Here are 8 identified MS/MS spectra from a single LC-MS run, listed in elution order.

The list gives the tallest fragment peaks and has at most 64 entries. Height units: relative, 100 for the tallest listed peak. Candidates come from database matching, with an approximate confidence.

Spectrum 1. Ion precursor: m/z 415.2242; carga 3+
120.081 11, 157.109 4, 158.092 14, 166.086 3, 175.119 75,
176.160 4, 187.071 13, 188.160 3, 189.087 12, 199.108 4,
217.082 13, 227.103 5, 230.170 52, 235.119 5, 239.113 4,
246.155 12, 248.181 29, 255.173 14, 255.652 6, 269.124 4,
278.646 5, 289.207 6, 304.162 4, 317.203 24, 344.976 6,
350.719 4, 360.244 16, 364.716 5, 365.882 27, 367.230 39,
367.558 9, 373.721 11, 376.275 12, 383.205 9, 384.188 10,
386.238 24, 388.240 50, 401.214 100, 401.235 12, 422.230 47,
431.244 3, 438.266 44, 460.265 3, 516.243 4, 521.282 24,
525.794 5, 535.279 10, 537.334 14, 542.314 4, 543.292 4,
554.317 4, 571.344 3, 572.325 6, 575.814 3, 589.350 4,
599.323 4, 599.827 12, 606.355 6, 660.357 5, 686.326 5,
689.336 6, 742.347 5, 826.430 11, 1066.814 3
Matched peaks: y1 (175.119), y2 (304.162), y3 (401.214), y4 (516.243), b1 (317.203), b2 (388.240), b4 (572.325), b5^2 (364.716), b6^2 (422.230), b8^2 (535.279), y1-18 (157.109), y1-17 (158.092), y3-18 (383.205), y3-17 (384.188), y6-17 (742.347), b4-18 (554.317), b6-17 (826.430), a1 (289.207), a2 (360.244), int(PE-28) (199.108), int(PE) (227.103), whole tag (230.170)
Proposed peptides:
1. [TMT6plex]-SAPSRDPER (99%)
Calculated monoisotopic mass: 1242.6520 Da; Protein match: E3 ubiquitin-protein ligase MARCHF7 (MARCHF7, Q9H992)

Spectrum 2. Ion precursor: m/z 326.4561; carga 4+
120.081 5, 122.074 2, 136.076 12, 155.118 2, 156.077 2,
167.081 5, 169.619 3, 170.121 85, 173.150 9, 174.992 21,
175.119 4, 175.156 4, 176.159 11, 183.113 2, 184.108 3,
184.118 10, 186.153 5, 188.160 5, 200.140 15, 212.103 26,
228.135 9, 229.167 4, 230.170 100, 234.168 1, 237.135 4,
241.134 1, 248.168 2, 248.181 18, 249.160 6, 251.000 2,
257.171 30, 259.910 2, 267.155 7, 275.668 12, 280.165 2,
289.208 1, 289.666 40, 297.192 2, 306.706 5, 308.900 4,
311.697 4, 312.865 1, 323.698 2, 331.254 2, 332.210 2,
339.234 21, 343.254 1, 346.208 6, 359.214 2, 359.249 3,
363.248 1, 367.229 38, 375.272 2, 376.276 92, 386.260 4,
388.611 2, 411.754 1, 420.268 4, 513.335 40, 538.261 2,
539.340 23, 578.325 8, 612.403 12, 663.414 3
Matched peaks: y1 (376.276), y2 (513.335), y2^2 (257.171), y3 (612.403), y3^2 (306.706), y4^2 (363.248), y5^2 (420.268), y6^3 (312.865), b1 (367.229), b1^2 (184.118), b3 (578.325), b3^2 (289.666), b4^2 (346.208), y1-17 (359.249), y5-17^2 (411.754), a1 (339.234), int(PN-28) (184.108), int(NL-28) (200.140), int(PN) (212.103), int(NL) (228.135), int(VH) (237.135), whole tag (230.170)
Proposed peptides:
1. [TMT6plex]-HPNLVHK[TMT6plex] (99%)
Calculated monoisotopic mass: 1301.7974 Da; Protein match: Glycogen debranching enzyme (AGL, P35573)

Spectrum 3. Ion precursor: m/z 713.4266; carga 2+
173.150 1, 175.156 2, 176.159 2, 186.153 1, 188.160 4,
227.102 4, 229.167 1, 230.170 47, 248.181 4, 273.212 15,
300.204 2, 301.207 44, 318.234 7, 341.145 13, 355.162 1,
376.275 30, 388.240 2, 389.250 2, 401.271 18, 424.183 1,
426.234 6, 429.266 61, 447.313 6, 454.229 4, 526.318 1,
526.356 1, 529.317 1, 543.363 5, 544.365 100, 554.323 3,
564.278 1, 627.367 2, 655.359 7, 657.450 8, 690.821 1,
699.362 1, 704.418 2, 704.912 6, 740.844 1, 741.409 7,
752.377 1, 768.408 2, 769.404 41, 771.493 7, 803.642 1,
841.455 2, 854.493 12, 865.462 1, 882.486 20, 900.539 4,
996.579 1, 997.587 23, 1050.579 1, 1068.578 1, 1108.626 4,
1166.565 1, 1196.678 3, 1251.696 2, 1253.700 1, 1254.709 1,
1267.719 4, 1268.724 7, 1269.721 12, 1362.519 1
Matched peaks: y1 (376.275), y2 (447.313), y3 (544.365), y4 (657.450), y5 (771.493), y6 (900.539), y7 (997.587), b1 (301.207), b2 (429.266), b3 (526.318), b4 (655.359), b5 (769.404), b6 (882.486), b8 (1050.579), y3-18 (526.356), y8-17 (1108.626), y8-18^2 (554.323), b5-17 (752.377), b6-17 (865.462), a1 (273.212), a2 (401.271), a4 (627.367), a5 (741.409), a6 (854.493), precursor-18^2 (704.418), precursor-17^2 (704.912), int(PE) (227.102), int(PEN) (341.145), int(QPE) (355.162), int(PENI) (454.229), whole tag (230.170)
Proposed peptides:
1. [TMT6plex]-AQPENIPAK[TMT6plex] (99%)
Calculated monoisotopic mass: 1424.8393 Da; Protein match: Collagen alpha-2(I) chain (COL1A2, P08123)

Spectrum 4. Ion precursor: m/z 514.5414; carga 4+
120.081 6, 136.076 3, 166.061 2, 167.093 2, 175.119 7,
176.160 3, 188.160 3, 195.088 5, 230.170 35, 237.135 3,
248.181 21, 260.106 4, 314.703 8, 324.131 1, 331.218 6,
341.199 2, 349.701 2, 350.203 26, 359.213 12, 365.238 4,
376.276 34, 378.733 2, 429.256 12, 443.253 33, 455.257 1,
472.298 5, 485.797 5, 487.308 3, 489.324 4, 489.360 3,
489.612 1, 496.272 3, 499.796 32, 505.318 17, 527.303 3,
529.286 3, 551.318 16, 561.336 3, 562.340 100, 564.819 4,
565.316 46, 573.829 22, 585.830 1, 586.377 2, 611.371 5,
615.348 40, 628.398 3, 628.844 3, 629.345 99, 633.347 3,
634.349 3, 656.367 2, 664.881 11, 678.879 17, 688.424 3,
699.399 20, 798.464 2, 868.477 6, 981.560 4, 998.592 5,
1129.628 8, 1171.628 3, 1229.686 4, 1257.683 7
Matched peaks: y1 (376.276), y2 (505.318), y3 (562.340), y4 (699.399), y4^2 (350.203), y5 (798.464), y7^2 (529.286), y8^2 (585.830), b1 (359.213), b2 (472.298), b3 (628.398), b3^2 (314.703), b4^2 (378.733), b5^2 (443.253), b6 (998.592), b6^2 (499.796), b7 (1129.628), b7^2 (565.316), b8 (1257.683), b8^2 (629.345), b9^2 (678.879), y2-18 (487.308), y4-18^2 (341.199), y6-17^2 (455.257), b3-17 (611.371), b5-17 (868.477), b6-17 (981.560), a1 (331.218), a8 (1229.686), int(HG-28) (167.093), int(HG) (195.088), int(VH) (237.135), int(MQ) (260.106), int(HGE) (324.131), whole tag (230.170)
Proposed peptides:
1. [TMT6plex]-ELRQELMQVHGEK[TMT6plex] (99%)
Calculated monoisotopic mass: 2054.1348 Da; Protein match: Golgin subfamily A member 3 (GOLGA3, Q08378)

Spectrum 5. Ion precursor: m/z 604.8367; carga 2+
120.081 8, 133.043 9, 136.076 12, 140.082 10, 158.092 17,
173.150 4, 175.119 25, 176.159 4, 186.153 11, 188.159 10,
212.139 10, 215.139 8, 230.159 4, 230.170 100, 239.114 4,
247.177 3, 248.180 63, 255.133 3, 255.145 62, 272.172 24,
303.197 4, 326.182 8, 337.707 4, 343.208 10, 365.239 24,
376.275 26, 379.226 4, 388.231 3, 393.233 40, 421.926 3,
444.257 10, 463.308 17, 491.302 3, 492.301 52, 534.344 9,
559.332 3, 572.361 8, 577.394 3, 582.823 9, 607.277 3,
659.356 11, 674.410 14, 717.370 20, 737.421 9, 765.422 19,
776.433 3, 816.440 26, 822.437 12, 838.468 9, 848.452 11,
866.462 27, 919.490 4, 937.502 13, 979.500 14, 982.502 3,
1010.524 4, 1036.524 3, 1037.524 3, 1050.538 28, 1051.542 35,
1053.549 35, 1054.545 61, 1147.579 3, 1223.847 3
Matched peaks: y1 (175.119), y2 (272.172), y3 (343.208), y4 (444.257), y6 (717.370), y7 (816.440), b1 (393.233), b2 (492.301), b4 (765.422), b5 (866.462), b6 (937.502), y1-17 (158.092), y2-17 (255.145), y3-17 (326.182), b5-18 (848.452), b6-18 (919.490), a1 (365.239), a3 (577.394), a4 (737.421), a5 (838.468), imm C(cam) (133.043), imm Y (136.076), whole tag (230.170)
Proposed peptides:
1. [TMT6plex]-YVLC[Carbamidomethyl]TAPR (99%)
Calculated monoisotopic mass: 1207.6586 Da; Protein match: DNA replication licensing factor MCM3 (MCM3, P25205)

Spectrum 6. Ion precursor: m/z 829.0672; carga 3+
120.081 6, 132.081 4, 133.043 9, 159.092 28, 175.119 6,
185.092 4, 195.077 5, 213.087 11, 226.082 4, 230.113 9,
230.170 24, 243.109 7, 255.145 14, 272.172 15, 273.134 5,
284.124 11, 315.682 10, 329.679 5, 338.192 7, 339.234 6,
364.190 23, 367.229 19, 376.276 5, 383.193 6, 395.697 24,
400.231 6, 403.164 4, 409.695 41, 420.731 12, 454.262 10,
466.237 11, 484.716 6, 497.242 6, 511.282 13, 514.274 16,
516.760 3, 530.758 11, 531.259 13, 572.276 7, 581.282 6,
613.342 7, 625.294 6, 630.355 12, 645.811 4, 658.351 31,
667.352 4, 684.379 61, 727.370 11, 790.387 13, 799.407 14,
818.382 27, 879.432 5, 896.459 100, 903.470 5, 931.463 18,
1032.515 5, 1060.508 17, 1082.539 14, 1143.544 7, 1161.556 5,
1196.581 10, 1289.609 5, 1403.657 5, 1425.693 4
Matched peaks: y1 (175.119), y2 (272.172), y3 (400.231), y4 (514.274), y5 (613.342), y6 (684.379), y7 (799.407), y8 (896.459), y9 (1082.539), y10 (1196.581), y12 (1425.693), b1 (367.229), b2 (454.262), b3 (511.282), b4 (658.351), b4^2 (329.679), b5 (818.382), b5^2 (409.695), b6 (931.463), b6^2 (466.237), b7 (1060.508), b7^2 (530.758), b8 (1161.556), b8^2 (581.282), b9 (1289.609), b10 (1403.657), y2-17 (255.145), y4-17 (497.242), y6-17 (667.352), y8-17 (879.432), b8-18 (1143.544), b8-18^2 (572.276), a1 (339.234), a4 (630.355), a5 (790.387), a6 (903.470), a7 (1032.515), int(PD-28) (185.092), int(PD) (213.087), int(TQ) (230.113), int(QN) (243.109), int(PDA) (284.124), int(PDAV) (383.193), int(C[Carbamidomethyl]LE) (403.164), int(PDAVNQ) (625.294), imm F (120.081), imm C(cam) (133.043), imm W (159.092), whole tag (230.170), b7^2 iso1 (531.259)
Proposed peptides:
1. [TMT6plex]-HSGFC[Carbamidomethyl]LETQNWPDAVNQPR (99%)
Calculated monoisotopic mass: 2484.1807 Da; Protein match: Galactose mutarotase (GALM, Q96C23)

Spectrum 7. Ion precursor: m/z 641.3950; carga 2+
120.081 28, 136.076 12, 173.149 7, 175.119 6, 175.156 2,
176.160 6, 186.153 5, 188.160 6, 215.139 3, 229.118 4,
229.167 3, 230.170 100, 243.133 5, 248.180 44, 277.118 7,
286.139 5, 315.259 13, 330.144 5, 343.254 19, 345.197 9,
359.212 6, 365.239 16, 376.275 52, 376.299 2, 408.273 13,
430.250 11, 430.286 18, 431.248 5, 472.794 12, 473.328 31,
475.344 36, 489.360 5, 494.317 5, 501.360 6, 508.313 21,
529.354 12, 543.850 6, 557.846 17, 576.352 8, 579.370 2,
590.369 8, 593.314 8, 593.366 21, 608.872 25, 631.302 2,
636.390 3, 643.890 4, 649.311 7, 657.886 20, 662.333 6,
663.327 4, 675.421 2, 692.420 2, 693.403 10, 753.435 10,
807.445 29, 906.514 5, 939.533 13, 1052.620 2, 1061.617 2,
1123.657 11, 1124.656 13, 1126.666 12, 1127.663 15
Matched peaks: y1 (376.275), y2 (475.344), y3 (590.369), y4 (753.435), y6 (939.533), b1 (343.254), b2 (430.286), b3 (529.354), b4 (692.420), b5 (807.445), b6 (906.514), a1 (315.259), a3 (501.360), imm Y (136.076), whole tag (230.170)
Proposed peptides:
1. [TMT6plex]-LSVYDVK[TMT6plex] (99%)
Calculated monoisotopic mass: 1280.7746 Da; Protein match: Inositol polyphosphate-4-phosphatase type I A (INPP4A, Q96PE3)

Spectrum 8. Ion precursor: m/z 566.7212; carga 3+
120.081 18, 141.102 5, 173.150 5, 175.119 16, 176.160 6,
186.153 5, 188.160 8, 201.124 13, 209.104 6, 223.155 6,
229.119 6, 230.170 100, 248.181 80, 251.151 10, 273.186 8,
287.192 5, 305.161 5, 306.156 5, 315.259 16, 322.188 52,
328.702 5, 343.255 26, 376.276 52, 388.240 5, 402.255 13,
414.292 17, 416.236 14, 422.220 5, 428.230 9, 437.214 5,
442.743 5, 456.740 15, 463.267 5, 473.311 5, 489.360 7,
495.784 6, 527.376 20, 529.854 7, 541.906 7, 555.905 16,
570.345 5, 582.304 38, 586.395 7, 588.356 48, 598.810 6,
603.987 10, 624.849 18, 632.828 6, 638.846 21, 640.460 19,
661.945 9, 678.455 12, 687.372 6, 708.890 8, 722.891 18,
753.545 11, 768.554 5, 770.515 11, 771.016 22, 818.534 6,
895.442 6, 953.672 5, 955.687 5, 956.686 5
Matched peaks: y1 (376.276), y3 (588.356), y4^2 (473.311), y5^2 (529.854), y6^2 (586.395), y8^2 (678.455), b1 (343.255), b2 (414.292), b3 (527.376), b4 (640.460), b5 (753.545), b6^2 (555.905), b8^2 (661.945), y3-18 (570.345), a1 (315.259), whole tag (230.170)
Proposed peptides:
1. [TMT6plex]-IALLLK[TMT6plex]PDK[TMT6plex] (99%)
Calculated monoisotopic mass: 1697.1424 Da; Protein match: Retinol-binding protein 5 (RBP5, P82980)

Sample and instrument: The sample was obtained from Homo sapiens. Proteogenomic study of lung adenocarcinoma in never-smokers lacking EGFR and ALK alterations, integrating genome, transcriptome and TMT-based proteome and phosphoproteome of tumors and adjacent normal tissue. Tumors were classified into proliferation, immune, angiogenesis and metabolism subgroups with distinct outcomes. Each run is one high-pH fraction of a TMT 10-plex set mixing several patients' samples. The sample: material: lung tissue; clinical group: never-smoker lung adenocarcinoma without EGFR or ALK alteration; extract: tryptic peptides, high-pH reversed-phase fraction, global proteome; fraction: 12. Protein cleavage by trypsin. Instrument: Q Exactive (fragmentation by HCD).